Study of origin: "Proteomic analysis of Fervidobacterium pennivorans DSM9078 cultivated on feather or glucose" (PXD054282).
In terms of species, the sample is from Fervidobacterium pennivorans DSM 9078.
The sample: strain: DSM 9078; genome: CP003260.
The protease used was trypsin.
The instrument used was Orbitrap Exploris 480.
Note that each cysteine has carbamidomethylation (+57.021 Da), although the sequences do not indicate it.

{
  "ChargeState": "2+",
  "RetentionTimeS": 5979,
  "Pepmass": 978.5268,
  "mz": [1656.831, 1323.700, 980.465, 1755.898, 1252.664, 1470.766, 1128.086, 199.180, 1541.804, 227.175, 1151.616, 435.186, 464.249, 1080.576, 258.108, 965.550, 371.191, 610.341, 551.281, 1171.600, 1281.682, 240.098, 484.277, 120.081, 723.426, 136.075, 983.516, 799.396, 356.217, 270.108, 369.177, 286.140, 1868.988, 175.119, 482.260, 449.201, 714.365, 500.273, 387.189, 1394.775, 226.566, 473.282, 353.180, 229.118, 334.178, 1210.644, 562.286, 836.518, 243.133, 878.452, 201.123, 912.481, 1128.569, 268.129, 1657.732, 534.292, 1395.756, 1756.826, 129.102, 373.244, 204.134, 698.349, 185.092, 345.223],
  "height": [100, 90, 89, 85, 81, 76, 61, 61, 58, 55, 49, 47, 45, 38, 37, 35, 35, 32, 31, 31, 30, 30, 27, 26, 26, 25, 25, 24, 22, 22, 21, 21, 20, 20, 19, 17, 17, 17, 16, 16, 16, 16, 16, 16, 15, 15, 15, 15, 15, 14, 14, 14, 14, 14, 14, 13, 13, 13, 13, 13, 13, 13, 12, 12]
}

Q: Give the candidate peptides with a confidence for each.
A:
- LDLGYIANLALTFSPYGK - very high

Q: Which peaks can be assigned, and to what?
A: 120.081 -> F immonium, 129.102 -> y1-H2O, 136.075 -> Y immonium, 201.123 -> a2, 204.134 -> y2, 229.118 -> b2, 464.249 -> y4, 534.292 -> a5, 551.281 -> y5, 562.286 -> b5, 698.349 -> y6, 799.396 -> y7, 912.481 -> y8, 983.516 -> y9, 1210.644 -> y11, 1281.682 -> y12, 1394.775 -> y13

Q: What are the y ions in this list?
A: y2, y4, y5, y6, y7, y8, y9, y11, y12 and y13.

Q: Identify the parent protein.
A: DUF5723 domain-containing protein (Ferpe_0352, H9UAF0), residues 280 to 297.

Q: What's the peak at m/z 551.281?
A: Assignment for m/z 551.281: y5, i.e. the last 5 residues (SPYGK), charge 1+.

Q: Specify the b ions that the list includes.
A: b2 and b5.